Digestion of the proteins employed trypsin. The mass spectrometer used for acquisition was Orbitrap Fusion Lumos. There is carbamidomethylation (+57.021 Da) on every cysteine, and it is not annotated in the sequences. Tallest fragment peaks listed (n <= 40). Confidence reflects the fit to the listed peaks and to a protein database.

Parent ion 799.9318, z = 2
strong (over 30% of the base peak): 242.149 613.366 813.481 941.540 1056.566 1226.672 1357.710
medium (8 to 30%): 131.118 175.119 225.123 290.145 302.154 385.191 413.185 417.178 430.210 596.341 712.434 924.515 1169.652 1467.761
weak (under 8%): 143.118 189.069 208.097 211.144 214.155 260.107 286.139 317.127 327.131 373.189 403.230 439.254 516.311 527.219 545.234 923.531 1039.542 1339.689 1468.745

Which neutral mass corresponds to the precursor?
The expression (m/z − 1.00728) × 2 evaluates to 1597.849 Da.

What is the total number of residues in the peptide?
Its length is 14 residues.

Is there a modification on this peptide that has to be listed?
No.

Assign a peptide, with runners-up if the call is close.
IQMGIDQTVPLLDR, 0.99

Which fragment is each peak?
175.119: y1
189.069: internal MG
211.144: internal PL
214.155: a2
225.123: b2-NH3
242.149: b2
260.107: internal QM
286.139: internal GID
290.145: y2
302.154: internal MGI
317.127: internal QMG
373.189: b3
403.230: y3
413.185: b4-NH3
417.178: internal MGID
430.210: b4
439.254: internal PLLD
516.311: y4
596.341: y5-NH3
613.366: y5
712.434: y6
813.481: y7
923.531: y8-H2O
924.515: y8-NH3
941.540: y8
1039.542: y9-NH3
1056.566: y9
1169.652: y10
1226.672: y11
1357.710: y12
1467.761: y13-H2O
1468.745: y13-NH3

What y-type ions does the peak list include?
y1, y2, y3, y4, y5, y6, y7, y8, y9, y10, y11 and y12.

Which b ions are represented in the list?
b2, b3 and b4.

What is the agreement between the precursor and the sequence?
Referenced to the computed m/z of 799.9322, the error is -0.5 ppm.